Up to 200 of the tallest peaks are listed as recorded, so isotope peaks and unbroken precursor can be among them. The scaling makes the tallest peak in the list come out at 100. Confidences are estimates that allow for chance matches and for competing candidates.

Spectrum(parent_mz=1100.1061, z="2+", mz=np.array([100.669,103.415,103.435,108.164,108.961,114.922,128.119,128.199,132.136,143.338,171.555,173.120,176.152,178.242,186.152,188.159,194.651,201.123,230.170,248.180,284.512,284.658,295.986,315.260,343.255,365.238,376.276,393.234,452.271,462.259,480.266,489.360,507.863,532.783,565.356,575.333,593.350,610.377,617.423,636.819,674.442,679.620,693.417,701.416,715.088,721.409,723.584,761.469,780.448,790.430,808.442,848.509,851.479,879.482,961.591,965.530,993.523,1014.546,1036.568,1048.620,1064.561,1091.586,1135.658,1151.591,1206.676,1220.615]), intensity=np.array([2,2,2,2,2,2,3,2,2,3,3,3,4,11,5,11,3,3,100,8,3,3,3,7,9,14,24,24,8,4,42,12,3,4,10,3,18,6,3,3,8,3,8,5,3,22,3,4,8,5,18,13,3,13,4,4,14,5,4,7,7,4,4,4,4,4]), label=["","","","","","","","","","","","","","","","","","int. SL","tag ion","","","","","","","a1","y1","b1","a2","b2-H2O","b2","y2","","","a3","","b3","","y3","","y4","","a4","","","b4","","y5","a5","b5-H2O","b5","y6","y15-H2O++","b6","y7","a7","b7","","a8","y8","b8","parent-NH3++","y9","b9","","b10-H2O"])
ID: [TMT6plex]-YSLQSANASSLSSGQLK[TMT6plex] (99%)
Mods: a TMT 6/10/11-plex tag on the N-terminus and a TMT 6/10/11-plex tag on K17 | Calculated mass: 2198.1949 Da | Precursor mass error: +1.3 ppm | Backbone bonds with an ion: 16 of 16 | Protein match: Activity-dependent neuroprotector homeobox protein (ADNP, Q9H2P0) | Observed mass: 2198.198 Da | Stretches of unproven order: none

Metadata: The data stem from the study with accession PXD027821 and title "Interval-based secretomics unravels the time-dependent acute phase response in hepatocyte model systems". Species: Homo sapiens. Secretomes dried, processed by SP3, digested with trypsin/LysC, TMT-labelled, pooled, high-pH reversed-phase fractionated into 8 fractions; nanoLC C18 50 cm, DDA on Q Exactive Plus or Orbitrap Fusion Lumos. Sample details: material: secretome (cell culture supernatant). The digesting enzyme was trypsin.